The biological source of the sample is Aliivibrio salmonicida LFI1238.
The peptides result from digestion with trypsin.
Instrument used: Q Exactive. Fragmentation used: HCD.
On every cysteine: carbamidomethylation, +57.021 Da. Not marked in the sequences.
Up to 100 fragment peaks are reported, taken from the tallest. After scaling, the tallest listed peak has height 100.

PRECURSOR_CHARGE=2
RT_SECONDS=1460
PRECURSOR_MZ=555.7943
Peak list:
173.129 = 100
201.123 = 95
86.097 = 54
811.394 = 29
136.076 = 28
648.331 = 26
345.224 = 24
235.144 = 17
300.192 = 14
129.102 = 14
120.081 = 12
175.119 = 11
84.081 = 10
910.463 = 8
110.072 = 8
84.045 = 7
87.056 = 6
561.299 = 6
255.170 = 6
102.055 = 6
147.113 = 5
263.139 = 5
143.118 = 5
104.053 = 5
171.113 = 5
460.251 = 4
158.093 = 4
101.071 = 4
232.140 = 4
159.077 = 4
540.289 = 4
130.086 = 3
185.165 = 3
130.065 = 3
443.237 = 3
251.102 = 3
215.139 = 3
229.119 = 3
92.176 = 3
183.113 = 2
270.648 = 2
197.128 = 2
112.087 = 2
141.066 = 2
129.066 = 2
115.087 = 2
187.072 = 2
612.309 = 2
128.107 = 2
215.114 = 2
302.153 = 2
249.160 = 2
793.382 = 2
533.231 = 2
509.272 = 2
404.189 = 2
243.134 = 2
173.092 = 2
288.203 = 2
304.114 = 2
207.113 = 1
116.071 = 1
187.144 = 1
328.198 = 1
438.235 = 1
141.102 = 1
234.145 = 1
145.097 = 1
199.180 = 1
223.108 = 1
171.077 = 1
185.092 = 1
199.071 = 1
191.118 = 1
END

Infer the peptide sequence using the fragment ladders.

The neutral mass is 1109.574 Da for the 2+ precursor at m/z 555.7943.

We read the y series from the C-terminus, starting from water plus a proton (19.018):
y1 175.119: +156.101 = R
y2 232.140: +57.021 = G
y3 345.224: +113.084 = L/I
y4 460.251: +115.027 = D
y5 561.299: +101.048 = T
y6 648.331: +87.032 = S
y7 811.394: +163.063 = Y
y8 910.463: +99.069 = V
From: last y ion; to: whole peptide (MH+); difference: 200.12 = a gap consistent with L/I + S, or T + V

Beginning at a proton (1.007), read the b ions from the N-terminus:
b2 201.123: +200.116 = a gap consistent with L/I + S, or T + V
b3 300.192: +99.069 = V

From these steps alone: <200.116>VYSTDLGR. L stands for leucine or isoleucine, which have the same mass.

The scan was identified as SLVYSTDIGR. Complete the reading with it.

200.116: SL, 200.116 by calculation
The peptide's calculated mass is 1109.572 Da.

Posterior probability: 99%
Peak assignments: 173.129: a2; 201.123: b2; 86.097: immonium L/I; 811.394: y7; 136.076: immonium Y; 648.331: y6; 345.224: y3; 235.144: internal VY-CO; 300.192: b3; 175.119: y1; 910.463: y8; 561.299: y5; 263.139: internal VY; 143.118: internal IG-CO; 171.113: internal IG; 460.251: y4; 158.093: y1-NH3; 232.140: y2; 251.102: internal YS; 229.119: internal DI; 183.113: b2-H2O; 112.087: immonium R-NH3; 215.114: y2-NH3; 793.382: y7-H2O; 304.114: internal STD; 328.198: y3-NH3; 223.108: internal YS-CO